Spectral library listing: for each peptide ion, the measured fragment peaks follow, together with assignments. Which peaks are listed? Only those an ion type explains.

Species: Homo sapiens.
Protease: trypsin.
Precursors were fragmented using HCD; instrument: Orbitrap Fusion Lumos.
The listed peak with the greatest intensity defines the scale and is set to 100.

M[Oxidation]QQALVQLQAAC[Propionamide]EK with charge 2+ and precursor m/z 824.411
147.11 | 9 <y1> / 200.10 | 7 <int. QA> / 212.10 | 15 <b2-CH4SO> / 242.15 | 7 <int. QL> / 258.15 | 11 <y2-H2O>
259.08 | 18 <b2-NH3> / 276.10 | 68 <b2> / 276.16 | 9 <y2> / 284.20 | 9 <int. ALV> / 313.19 | 11 <int. QAL>
340.16 | 24 <b3-CH4SO> / 370.21 | 8 <int. QLQ> / 387.14 | 7 <b3-NH3> / 404.16 | 59 <b3> / 411.20 | 12 <b4-CH4SO>
412.26 | 10 <int. QALV> / 450.20 | 52 <y3> / 458.17 | 8 <b4-NH3> / 475.20 | 60 <b4> / 521.24 | 36 <y4>
560.29 | 13 <a5> / 571.26 | 7 <b5-NH3> / 588.28 | 25 <b5> / 592.28 | 53 <y5> / 670.33 | 7 <b6-NH3>
687.35 | 13 <b6> / 703.31 | 15 <y6-NH3> / 720.34 | 37 <y6> / 815.90 | 9 <parent-NH3(2+)> / 816.40 | 10 <parent-NH3(2+)+i>
833.42 | 50 <y7> / 943.47 | 13 <y8-H2O> / 944.46 | 32 <y8-NH3> / 961.48 | 74 <y8> / 1043.51 | 7 <y9-NH3>
1060.55 | 100 <y9> / 1156.61 | 7 <y10-NH3> / 1173.64 | 60 <y10> / 1244.67 | 65 <y11> / 1355.71 | 27 <y12-NH3>
1372.73 | 33 <y12>
Certainty: 90%